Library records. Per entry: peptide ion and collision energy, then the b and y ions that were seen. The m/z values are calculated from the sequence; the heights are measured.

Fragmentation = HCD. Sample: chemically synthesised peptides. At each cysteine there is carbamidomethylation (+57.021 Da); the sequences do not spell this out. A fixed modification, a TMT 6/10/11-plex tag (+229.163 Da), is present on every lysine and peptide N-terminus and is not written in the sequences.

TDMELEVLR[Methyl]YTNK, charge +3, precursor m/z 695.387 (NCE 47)
    331.22|230 = b1
    376.28|400 = y1
    446.24|999 = b2
    490.32|300 = y2
    519.32|20 = y6²⁺
    568.85|40 = y7²⁺
    577.29|310 = b3
    591.37|360 = y3
    689.92|20 = y9²⁺
    706.33|939 = b4
    754.43|310 = y4
    819.41|430 = b5
    819.96|30 = y11²⁺
    877.47|20 = y12²⁺
    948.45|649 = b6
    1047.52|120 = b7
    1160.61|50 = b8

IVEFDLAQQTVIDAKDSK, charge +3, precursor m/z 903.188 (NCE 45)
    343.25|500 = b1
    376.28|170 = y1
    442.32|260 = b2
    463.31|350 = y2
    468.30|20 = y4²⁺
    503.82|90 = y5²⁺
    561.33|20 = y6²⁺
    571.37|380 = b3
    578.33|100 = y3
    617.87|20 = y7²⁺
    718.43|100 = b4
    833.46|999 = b5
    935.59|40 = y4
    946.54|250 = b6
    1006.63|100 = y5
    1017.58|190 = b7
    1121.66|70 = y6
    1145.64|60 = b8
    1234.74|50 = y7
    1273.70|20 = b9
    1434.86|20 = y9

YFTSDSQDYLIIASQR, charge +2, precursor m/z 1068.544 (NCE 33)
    175.12|420 = y1
    303.18|110 = y2
    390.21|150 = y3
    393.23|999 = b1
    461.25|340 = y4
    540.30|509 = b2
    574.33|310 = y5
    641.35|310 = b3
    687.41|230 = y6
    728.38|100 = b4
    800.50|110 = y7
    843.41|899 = b5
    963.56|779 = y8
    1058.50|110 = b7
    1173.53|460 = b8
    1293.68|390 = y11
    1336.59|120 = b9

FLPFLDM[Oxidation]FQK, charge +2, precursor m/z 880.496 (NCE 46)
    376.28|200 = y1
    377.24|999 = b1
    490.32|360 = b2
    504.33|110 = y2
    587.38|30 = b3
    651.40|80 = y3
    734.44|170 = b4
    847.53|10 = b5
    962.55|70 = b6
    1109.59|10 = b7

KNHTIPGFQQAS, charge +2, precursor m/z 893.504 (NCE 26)
    106.05|10 = y1
    177.09|10 = y2
    305.15|20 = y3
    433.20|30 = y4
    575.36|30 = b6²⁺
    587.43|60 = b1
    603.87|60 = b7²⁺
    677.41|190 = b8²⁺
    701.47|40 = b2
    734.35|999 = y7
    741.44|370 = b9²⁺
    805.46|539 = b10²⁺
    838.53|100 = b3
    840.98|619 = b11²⁺
    847.43|90 = y8
    939.58|210 = b4
    1052.66|889 = b5
    1085.54|10 = y10
    1206.74|20 = b7
    1353.80|40 = b8
    1481.86|30 = b9

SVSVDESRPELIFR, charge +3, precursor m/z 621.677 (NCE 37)
    175.12|829 = y1
    317.20|220 = b1
    322.19|110 = y2
    387.73|170 = y6²⁺
    416.27|210 = b2
    435.27|90 = y3
    465.78|30 = y7²⁺
    503.30|370 = b3
    509.30|999 = y8²⁺
    545.29|240 = b8²⁺
    548.36|290 = y4
    573.82|839 = y9²⁺
    593.82|20 = b9²⁺
    602.37|200 = b4
    631.33|30 = y10²⁺
    658.34|420 = b10²⁺
    677.40|90 = y5
    680.86|30 = y11²⁺
    714.88|360 = b11²⁺
    717.40|909 = b5
    724.38|90 = y12²⁺
    771.42|260 = b12²⁺
    773.91|70 = y13²⁺
    774.45|849 = y6
    844.96|170 = b13²⁺
    846.44|390 = b6
    933.47|50 = b7